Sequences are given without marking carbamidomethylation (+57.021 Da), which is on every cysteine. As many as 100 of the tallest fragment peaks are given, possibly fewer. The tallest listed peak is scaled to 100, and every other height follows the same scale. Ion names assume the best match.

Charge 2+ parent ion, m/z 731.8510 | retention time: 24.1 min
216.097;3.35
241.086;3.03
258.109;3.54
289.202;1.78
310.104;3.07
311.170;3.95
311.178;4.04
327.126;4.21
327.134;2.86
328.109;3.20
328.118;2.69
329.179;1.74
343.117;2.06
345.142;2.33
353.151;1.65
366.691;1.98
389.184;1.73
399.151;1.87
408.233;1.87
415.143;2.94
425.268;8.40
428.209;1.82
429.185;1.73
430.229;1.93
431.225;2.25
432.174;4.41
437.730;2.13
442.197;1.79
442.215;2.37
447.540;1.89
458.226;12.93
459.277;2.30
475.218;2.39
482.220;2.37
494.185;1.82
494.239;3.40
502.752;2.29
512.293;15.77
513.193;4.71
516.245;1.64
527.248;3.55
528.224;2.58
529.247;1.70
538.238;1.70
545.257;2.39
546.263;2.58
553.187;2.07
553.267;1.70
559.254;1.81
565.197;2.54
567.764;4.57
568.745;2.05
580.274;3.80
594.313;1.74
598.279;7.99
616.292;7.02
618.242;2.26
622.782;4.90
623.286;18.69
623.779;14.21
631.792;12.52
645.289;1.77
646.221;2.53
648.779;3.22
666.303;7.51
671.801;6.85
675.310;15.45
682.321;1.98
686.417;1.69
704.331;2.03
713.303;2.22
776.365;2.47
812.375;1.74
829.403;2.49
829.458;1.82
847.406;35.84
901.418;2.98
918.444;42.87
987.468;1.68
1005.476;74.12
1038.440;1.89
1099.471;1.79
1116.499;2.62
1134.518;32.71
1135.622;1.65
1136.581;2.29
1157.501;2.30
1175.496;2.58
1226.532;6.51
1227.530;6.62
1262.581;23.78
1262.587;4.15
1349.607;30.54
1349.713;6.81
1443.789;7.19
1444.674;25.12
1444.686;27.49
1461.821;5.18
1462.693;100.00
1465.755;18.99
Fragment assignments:
ion	m/z
y3	425.268
y4	512.293
y6^2+	366.691
y7	847.406
y8	918.444
y9	1005.476
y10	1134.518
y10^2+	567.764
y11	1262.581
y11^2+	631.792
y12	1349.607
y12^2+	675.310
b3	329.179
b4	458.226
b5	545.257
b6	616.292
b10	1038.440
b11	1175.496
y3-17	408.233
y7-18	829.403
y8-17	901.418
y9-18	987.468
y9-18^2+	494.239
y10-18	1116.499
y10-17^2+	559.254
y11-18^2+	622.782
y11-17^2+	623.286
y12-18^2+	666.303
b3-18	311.170
b5-18	527.248
b5-17	528.224
b6-18	598.279
b7-18	713.303
a4	430.229
prec	1462.693
int. SQ	216.097
int. QE	258.109
int. SQE	345.142
int. SQES	432.174
Best candidate: LSQESADGYSHLR - 0.99
Monoisotopic mass: 1461.6848 Da; Explained intensity: 68%; Cleavages seen: 10 of 12; Neutral mass: 1461.687 Da; Termini: one end was not made by the enzyme; Residues the ladder does not order: G8-Y9, L12-R13

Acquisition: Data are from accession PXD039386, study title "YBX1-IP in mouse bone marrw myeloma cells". Biological source: Mus musculus. Recorded for this sample: material: bone marrow myeloma cells; treatment: immunoprecipitation with anti-YBX1 antibody; extract: YBX1 immunoprecipitate, in-gel trypsin digest. Digested with trypsin. The peptide ions were fragmented by CID; the mass spectrometer was Q Exactive HF.